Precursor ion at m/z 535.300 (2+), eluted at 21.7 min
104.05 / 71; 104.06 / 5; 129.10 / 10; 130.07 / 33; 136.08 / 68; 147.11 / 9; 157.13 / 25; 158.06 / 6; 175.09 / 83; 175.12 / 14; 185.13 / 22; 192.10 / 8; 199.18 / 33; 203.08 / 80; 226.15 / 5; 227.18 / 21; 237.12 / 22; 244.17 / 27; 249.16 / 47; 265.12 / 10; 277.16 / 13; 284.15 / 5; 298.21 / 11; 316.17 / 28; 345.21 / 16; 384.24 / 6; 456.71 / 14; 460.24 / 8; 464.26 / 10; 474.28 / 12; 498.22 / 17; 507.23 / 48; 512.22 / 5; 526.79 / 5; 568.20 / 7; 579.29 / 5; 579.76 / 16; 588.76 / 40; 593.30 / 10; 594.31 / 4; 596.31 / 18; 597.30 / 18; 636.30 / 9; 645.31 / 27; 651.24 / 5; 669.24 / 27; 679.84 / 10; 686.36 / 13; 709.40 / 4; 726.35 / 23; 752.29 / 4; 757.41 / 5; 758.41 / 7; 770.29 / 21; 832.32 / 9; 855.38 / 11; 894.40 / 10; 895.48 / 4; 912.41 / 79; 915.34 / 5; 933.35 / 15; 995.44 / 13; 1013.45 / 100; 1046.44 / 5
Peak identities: y1 (175.12); y3 (474.28); y5 (686.36); b3 (384.24); b5 (596.31); b6 (709.40); b7 (895.48); b4-NH3 (464.26); b5-NH3 (579.29); prec-NH3²⁺ (526.79)
Top candidate: LNRPDLWR
Est. probability: 90%
Other possibilities: nothing close
Modifications: none | Intensity explained: 7% | Protein match: tRNA (guanine-N(1)-)-methyltransferase (trmD, B2UMD8) | Residues: 220-227 | Precursor neutral mass: 1068.585 Da | Order not fixed by the main ion series: L1-R3, P4-D5
Further peaks fit a co-eluting peptide: MAILYTGEEHDTPK/3 at m/z 535.59, with y1 (147.11); b2 (203.08); y2 (244.17); b3 (316.17); y3 (345.21); y4 (460.24); y5 (597.30); y7 (855.38); y8 (912.41); y9 (1013.45)

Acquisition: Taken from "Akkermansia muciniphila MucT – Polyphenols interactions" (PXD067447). The sample was obtained from Akkermansia muciniphila ATCC BAA-835. The study examines how the gut bacterium Akkermansia muciniphila MucT adapts at the proteome level to dietary proanthocyanidins, with attention to iron acquisition and xenosiderophore uptake. Cultures were grown in basal medium with cranberry PACs, grape skin PACs, urolithin A or a vehicle control, in triplicate, and harvested after 12 and 21 hours. Recorded for this sample: strain: MucT (ATCC BAA-835); material: cells; medium: basal medium; treatment: vehicle control; time: 21 h. Digestion enzyme: trypsin. For these measurements the instrument was Orbitrap Exploris 480 and fragmentation was done by HCD.